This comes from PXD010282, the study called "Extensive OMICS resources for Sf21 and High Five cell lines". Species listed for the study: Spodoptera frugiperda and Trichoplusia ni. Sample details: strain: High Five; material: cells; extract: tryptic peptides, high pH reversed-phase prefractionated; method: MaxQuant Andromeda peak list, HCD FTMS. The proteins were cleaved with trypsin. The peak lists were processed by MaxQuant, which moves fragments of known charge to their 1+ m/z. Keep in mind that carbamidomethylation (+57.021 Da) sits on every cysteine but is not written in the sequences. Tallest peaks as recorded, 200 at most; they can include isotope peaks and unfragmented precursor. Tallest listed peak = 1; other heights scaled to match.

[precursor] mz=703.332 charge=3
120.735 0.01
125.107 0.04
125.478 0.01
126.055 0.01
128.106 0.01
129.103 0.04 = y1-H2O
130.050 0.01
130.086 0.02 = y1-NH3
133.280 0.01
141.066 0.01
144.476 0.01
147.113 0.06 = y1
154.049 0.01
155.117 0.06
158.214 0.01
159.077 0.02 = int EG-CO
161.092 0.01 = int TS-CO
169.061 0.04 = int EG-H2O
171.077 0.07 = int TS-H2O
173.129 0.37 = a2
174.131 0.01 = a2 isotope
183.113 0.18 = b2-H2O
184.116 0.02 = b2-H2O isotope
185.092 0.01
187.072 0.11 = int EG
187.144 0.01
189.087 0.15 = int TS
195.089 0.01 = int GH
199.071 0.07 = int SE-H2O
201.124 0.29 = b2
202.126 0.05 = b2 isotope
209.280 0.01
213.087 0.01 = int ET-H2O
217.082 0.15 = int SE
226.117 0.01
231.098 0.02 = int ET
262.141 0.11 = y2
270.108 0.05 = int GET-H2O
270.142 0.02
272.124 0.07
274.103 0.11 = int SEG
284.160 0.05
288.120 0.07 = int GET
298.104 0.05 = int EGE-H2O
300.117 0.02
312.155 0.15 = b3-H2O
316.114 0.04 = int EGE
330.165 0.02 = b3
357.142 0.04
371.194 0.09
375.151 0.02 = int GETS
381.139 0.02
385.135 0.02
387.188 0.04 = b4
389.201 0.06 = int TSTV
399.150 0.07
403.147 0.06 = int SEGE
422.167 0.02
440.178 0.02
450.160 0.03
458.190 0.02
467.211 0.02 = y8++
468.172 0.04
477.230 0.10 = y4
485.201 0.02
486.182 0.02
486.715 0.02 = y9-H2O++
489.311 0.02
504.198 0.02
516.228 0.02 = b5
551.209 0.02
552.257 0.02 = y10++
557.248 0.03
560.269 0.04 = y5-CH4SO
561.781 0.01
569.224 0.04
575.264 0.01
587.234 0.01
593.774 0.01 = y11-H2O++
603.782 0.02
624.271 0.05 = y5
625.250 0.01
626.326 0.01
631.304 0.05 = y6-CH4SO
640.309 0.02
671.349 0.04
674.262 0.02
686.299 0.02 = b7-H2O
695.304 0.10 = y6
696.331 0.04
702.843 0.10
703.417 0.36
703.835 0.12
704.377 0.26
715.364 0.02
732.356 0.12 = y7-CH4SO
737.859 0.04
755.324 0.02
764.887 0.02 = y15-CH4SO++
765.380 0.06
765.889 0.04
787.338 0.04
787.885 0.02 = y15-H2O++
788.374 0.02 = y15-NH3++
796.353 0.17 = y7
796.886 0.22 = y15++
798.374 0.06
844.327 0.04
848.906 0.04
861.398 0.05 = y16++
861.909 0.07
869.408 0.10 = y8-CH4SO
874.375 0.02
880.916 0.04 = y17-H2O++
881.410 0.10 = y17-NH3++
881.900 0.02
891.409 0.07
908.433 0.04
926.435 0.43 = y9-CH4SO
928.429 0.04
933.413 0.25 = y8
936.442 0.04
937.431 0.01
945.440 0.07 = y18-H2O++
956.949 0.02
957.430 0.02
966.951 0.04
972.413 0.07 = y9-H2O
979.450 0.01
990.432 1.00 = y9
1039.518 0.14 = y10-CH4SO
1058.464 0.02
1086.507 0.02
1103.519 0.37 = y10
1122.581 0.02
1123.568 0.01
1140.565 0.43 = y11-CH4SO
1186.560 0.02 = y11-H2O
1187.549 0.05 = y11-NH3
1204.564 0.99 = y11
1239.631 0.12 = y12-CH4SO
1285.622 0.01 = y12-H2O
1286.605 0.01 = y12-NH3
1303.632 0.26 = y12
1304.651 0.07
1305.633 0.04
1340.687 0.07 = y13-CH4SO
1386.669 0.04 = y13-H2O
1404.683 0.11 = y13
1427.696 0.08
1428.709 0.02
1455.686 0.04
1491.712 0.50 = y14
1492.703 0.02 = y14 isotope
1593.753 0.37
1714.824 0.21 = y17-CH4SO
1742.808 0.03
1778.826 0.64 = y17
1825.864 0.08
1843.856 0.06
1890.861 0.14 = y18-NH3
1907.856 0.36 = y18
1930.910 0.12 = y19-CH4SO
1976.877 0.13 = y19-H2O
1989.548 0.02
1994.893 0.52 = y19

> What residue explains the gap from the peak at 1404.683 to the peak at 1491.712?
Measured gap 87.029 versus residue mass 87.032: a match to serine (S).

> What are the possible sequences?
LSEGETSTVTIGHTAM[+15.9949]SQDK
Conf.: 0.99

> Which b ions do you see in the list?
b2, b3, b4 and b5.

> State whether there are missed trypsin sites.
None.

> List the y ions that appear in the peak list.
y1, y2, y4, y5, y6, y7, y8, y9, y10, y11, y12, y13, y14, y15, y16, y17, y18 and y19.

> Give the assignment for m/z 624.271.
Peak at m/z 624.271, assigned y5: the last 5 residues (MSQDK), charge 1+.